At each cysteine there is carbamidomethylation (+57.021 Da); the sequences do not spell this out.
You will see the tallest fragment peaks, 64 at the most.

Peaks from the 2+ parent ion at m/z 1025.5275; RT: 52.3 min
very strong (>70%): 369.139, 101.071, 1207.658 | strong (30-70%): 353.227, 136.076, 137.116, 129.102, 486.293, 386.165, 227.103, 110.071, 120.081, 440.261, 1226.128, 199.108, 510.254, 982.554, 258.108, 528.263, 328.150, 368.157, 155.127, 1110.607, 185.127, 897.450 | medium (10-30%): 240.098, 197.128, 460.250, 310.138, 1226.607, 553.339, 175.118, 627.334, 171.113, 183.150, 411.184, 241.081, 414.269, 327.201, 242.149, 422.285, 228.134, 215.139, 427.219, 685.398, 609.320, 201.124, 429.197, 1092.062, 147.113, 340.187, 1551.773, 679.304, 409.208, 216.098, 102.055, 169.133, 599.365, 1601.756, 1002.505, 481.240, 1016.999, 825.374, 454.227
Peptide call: QEQINTEPLEDTVLSPTK(+8.01)
P(correct): 0.99
Molecular formula: C81[13C]6H144N20[15N]2O34
Precursor error: +2.3 ppm
Cleavages seen: 9 of 17
Protein match: DNA-directed RNA polymerase I subunit RPA34 (POLR1G, O15446)
Protein's organism: Homo sapiens
Fragment ions: 101.07 a1, 102.06 imm E, 137.12 y1-H2O, 155.13 y1, 240.10 b2-H2O, 241.08 b2-NH3, 258.11 b2, 310.14 internal-TEP-H2O, 328.15 internal-TEP, 340.19 internal-EPL, 353.23 y3, 368.16 b3-H2O, 369.14 b3-NH3, 386.17 b3, 440.26 y4, 481.24 b4-H2O, 553.34 y5, 825.37 b7-H2O, 1017.00 precursor-NH3++, 1110.61 y10, 1207.66 y11, 1551.77 y14

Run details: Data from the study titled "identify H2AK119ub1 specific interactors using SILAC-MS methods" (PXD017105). Taxonomy: Homo sapiens. The sample: strain: HEK293T; material: nuclear extract pull-down; extract: mononucleosome pull-down, in-gel digest; bait: H2AK119ub1 mononucleosome and unmodified H2A mononucleosome mixed. Digestion enzyme: trypsin. Fragment spectra were generated by HCD and measured on Q Exactive.